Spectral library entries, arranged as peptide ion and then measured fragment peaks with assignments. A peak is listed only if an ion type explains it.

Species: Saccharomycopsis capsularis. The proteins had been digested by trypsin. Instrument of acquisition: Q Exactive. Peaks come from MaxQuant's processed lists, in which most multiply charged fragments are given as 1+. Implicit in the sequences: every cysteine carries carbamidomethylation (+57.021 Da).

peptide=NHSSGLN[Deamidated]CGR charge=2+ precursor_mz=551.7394
m/z 110.071 (I 68) "H immonium", m/z 112.087 (I 7) "R-NH3 immonium", m/z 157.108 (I 4) "y1-H2O",
m/z 158.092 (I 19) "y1-NH3", m/z 175.118 (I 38) "y1", m/z 207.087 (I 15) "int HS-H2O",
m/z 224.114 (I 13) "a2", m/z 225.098 (I 5) "int HS", m/z 232.140 (I 6) "y2",
m/z 235.082 (I 88) "b2-NH3", m/z 252.109 (I 68) "b2", m/z 322.115 (I 7) "b3-NH3",
m/z 339.140 (I 4) "b3", m/z 490.168 (I 5) "y4-NH3", m/z 507.200 (I 5) "y4",
m/z 542.734 (I 7) "prec-H2O 2+", m/z 620.286 (I 4) "y5", m/z 677.304 (I 19) "y6",
m/z 746.329 (I 2) "y7-H2O", m/z 764.333 (I 59) "y7", m/z 833.354 (I 7) "y8-H2O",
m/z 834.344 (I 3) "y8-NH3", m/z 851.364 (I 100) "y8", m/z 970.419 (I 16) "y9-H2O",
m/z 988.431 (I 11) "y9"
Estimated probability: 85%